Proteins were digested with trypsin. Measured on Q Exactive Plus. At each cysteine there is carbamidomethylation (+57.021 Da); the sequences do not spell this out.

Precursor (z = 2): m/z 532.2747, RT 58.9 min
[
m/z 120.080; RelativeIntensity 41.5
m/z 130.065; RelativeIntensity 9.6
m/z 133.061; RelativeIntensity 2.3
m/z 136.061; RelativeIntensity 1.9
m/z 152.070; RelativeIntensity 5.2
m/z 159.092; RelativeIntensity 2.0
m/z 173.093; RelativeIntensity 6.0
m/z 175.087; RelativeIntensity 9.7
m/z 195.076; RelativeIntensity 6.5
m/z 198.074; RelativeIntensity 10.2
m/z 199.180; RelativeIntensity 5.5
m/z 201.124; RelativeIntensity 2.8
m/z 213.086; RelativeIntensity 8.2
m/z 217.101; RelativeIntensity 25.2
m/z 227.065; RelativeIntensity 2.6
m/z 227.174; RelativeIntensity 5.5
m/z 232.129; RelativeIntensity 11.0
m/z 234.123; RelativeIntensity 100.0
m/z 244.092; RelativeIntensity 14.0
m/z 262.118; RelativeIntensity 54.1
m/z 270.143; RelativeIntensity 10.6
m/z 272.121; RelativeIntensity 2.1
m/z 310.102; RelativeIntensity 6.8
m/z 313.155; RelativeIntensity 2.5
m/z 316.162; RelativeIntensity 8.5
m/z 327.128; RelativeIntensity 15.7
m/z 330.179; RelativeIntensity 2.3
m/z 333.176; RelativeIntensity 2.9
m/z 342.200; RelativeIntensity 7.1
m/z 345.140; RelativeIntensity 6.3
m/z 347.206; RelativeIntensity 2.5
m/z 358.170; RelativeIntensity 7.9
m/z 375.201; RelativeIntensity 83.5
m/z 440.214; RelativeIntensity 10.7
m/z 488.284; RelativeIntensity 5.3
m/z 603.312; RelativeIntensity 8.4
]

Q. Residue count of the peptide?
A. Length: 9 residues.

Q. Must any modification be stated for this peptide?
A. No, none.

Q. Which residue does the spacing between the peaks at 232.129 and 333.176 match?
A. Between the peaks lies a gap of 101.047, matching threonine (T), for which the residue mass is 101.048.

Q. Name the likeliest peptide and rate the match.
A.
#1 NFILDQTNV (confidence 99%)

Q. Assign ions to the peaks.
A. F immonium at 120.08, int. IL-28 at 199.18, int. IL at 227.17, y2 at 232.13, a2 at 234.12, int. DQ at 244.09, b2 at 262.12, int. DQT-18 at 327.13, y3 at 333.18, int. ILD at 342.20, int. DQT at 345.14, a3 at 347.21, b3 at 375.20, b4 at 488.28, b5 at 603.31

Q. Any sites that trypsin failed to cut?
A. Missed cleavages: none.

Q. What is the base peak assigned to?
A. Identity of m/z 234.123: a2 - the first 2 residues (NF), charge 1+, minus CO.